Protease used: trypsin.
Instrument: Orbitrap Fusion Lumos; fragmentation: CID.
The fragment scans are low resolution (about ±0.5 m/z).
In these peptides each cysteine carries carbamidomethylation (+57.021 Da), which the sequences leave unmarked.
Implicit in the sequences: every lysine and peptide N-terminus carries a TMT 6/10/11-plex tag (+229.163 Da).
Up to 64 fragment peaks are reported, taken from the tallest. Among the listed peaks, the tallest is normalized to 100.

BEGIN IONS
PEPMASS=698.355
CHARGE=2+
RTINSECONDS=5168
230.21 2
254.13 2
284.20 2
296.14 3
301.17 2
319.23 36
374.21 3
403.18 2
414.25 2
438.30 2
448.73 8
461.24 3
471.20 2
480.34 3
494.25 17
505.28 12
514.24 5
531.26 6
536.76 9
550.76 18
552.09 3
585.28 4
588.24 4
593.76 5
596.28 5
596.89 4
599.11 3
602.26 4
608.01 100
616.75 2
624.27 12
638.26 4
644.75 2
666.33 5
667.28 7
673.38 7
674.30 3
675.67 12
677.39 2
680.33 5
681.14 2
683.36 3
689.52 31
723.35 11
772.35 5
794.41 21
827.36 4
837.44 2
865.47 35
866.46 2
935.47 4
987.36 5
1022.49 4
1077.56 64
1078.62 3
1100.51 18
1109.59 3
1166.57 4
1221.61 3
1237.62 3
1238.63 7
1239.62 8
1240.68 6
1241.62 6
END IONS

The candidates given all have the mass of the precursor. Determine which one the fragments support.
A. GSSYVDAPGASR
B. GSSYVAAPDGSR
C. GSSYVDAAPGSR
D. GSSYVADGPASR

Result: B, GSSYVAAPDGSR. A count of matched b and y ions gives 10 for A, 17 for B, 12 for C and 13 for D.

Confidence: 99%
Fragment annotation:
m/z 319.23: y3
m/z 531.26: y5
m/z 602.26: y6
m/z 673.38: y7
m/z 772.35: y8
m/z 935.47: y9
m/z 1022.49: y10
m/z 1109.59: y11
m/z 374.21: b2
m/z 461.24: b3
m/z 624.27: b4
m/z 723.35: b5
m/z 794.41: b6
m/z 865.47: b7
m/z 1077.56: b9
m/z 1221.61: b11
m/z 301.17: y3-H2O
m/z 514.24: y5-NH3
m/z 585.28: y6-NH3
m/z 596.28: a4
m/z 837.44: a7
m/z 689.52: p-H2O^2
m/z 674.30: y7+i
m/z 866.46: b7+i
m/z 1078.62: b9+i